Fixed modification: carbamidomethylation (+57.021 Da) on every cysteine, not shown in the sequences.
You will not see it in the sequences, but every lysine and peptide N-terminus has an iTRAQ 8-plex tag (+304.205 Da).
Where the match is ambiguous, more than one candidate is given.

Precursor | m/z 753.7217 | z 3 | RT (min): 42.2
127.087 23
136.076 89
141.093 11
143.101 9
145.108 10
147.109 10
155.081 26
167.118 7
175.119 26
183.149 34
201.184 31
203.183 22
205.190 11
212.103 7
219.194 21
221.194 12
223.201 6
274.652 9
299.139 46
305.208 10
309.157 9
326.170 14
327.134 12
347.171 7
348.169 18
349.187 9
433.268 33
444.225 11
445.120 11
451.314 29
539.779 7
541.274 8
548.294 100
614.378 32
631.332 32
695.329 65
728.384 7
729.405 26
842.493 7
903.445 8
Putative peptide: QDM(+15.99)PPPGGYGPIDYK
Chance of being right: 99%
Modified residues: oxidation on M3
Intensity explained: 60%
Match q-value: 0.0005
Precursor neutral mass: 2258.143 Da
Order not shown by the fragments: P4-P11
Fragment matches:
548.294  b2
136.076  immonium Y
695.329  b3
433.268  b1
631.332  b3-CH4SO
614.378  y2
451.314  y1
155.081  internal PG
729.405  y3
127.087  internal PG-CO
326.170  internal PID
305.208  intact tag
309.157  internal PPGG
349.187  internal PPPG
842.493  y4
212.103  internal PGG
728.384  b4-CH4SO

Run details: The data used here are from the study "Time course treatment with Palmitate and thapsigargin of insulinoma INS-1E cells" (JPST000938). Sample species: Rattus rattus. Digestion was done with trypsin. Instrument and fragmentation method: LTQ Orbitrap Velos, HCD.